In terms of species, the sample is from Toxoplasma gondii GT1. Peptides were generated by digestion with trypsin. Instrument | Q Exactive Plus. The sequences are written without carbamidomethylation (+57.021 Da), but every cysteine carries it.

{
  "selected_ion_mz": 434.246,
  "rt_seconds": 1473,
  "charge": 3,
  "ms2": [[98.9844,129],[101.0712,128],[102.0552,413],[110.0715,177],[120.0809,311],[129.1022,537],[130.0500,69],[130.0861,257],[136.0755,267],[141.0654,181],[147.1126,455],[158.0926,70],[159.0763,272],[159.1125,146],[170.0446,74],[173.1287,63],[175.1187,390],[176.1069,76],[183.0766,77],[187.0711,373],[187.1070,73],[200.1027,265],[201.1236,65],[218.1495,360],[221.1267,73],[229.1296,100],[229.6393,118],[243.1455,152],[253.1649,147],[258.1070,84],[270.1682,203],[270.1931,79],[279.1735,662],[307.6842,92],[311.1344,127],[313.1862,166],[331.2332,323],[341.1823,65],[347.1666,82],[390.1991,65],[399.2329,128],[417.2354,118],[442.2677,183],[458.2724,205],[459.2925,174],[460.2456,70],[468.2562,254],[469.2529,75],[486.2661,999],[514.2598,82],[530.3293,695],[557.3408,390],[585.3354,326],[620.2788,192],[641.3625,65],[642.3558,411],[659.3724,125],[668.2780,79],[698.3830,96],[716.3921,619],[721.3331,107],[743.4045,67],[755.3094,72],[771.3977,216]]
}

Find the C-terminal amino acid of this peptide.
That is lysine (K).

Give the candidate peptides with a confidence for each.
* LRESVGEAQLAK [99%]

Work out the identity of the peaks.
486.2661 [b4], 530.3293 [y5], 716.3921 [y7], 129.1022 [y1-H2O], 147.1126 [y1], 102.0552 [immonium E], 642.3558 [b6], 557.3408 [a5], 187.0711 [int GE], 218.1495 [y2], 585.3354 [b5], 331.2332 [y3], 159.0763 [int GE-CO], 200.1027 [int AQ], 130.0861 [y1-NH3], 468.2562 [b4-H2O], 771.3977 [b7], 458.2724 [a4], 442.2677 [y4-NH3], 459.2925 [y4], 313.1862 [int AQL], 253.1649 [b2-NH3], 159.1125 [int SV-CO], 101.0712 [immonium Q], 399.2329 [b3], 659.3724 [y6], 698.3830 [y7-H2O], 258.1070 [int GEA], 270.1931 [b2], 187.1070 [int SV], 743.4045 [a7], 641.3625 [y6-H2O], 201.1236 [y2-NH3]

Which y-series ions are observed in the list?
y1, y2, y3, y4, y5, y6 and y7.

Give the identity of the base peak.
Ion: b4. m/z: 486.2661. Corresponds to the first 4 residues (LRES), charge 1+.